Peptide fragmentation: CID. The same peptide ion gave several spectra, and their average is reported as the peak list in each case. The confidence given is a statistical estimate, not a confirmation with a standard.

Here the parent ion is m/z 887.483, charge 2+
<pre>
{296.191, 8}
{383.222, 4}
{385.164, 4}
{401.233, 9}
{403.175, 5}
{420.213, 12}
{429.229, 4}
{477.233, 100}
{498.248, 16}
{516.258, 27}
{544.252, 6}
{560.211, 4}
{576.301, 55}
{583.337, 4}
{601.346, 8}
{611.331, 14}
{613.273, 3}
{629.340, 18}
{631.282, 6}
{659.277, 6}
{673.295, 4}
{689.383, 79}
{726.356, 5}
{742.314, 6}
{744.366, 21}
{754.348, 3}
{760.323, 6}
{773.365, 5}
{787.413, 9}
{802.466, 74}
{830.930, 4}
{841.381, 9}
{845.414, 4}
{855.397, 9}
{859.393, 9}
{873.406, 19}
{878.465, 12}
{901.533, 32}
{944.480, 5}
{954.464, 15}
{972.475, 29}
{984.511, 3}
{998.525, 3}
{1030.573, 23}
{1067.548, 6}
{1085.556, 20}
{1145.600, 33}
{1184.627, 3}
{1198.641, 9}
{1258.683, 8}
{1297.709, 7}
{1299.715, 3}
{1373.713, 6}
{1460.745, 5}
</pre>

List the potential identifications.
LSLSDLDEVILVGGSTR - 0.99

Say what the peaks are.
420.213 -> y(4) | 477.233 -> y(5) | 576.301 -> y(6) | 689.383 -> y(7) | 802.466 -> y(8) | 901.533 -> y(9) | 1030.573 -> y(10) | 1145.600 -> y(11) | 1258.683 -> y(12) | 1373.713 -> y(13) | 1460.745 -> y(14) | 787.413 -> y(15)++ | 830.930 -> y(16)++ | 401.233 -> b(4) | 516.258 -> b(5) | 629.340 -> b(6) | 744.366 -> b(7) | 873.406 -> b(8) | 972.475 -> b(9) | 1085.556 -> b(10) | 1198.641 -> b(11) | 1297.709 -> b(12) | 296.191 -> b(3)-H2O | 383.222 -> b(4)-H2O | 498.248 -> b(5)-H2O | 611.331 -> b(6)-H2O | 726.356 -> b(7)-H2O | 855.397 -> b(8)-H2O | 954.464 -> b(9)-H2O | 1067.548 -> b(10)-H2O | 601.346 -> a(6) | 845.414 -> a(8) | 944.480 -> a(9) | 878.465 -> prec-H2O++ | 403.175 -> int SLSD | 429.229 -> int LSDL

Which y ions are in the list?
y4, y5, y6, y7, y8, y9, y10, y11, y12, y13, y14, y15 and y16.

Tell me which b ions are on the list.
b4, b5, b6, b7, b8, b9, b10, b11 and b12.

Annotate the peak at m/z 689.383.
The peak at m/z 689.383 comes from y(7), that is, the last 7 residues (LVGGSTR), charge 1+.

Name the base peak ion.
You are looking at y(5) at m/z 477.233, which corresponds to the last 5 residues (GGSTR), charge 1+.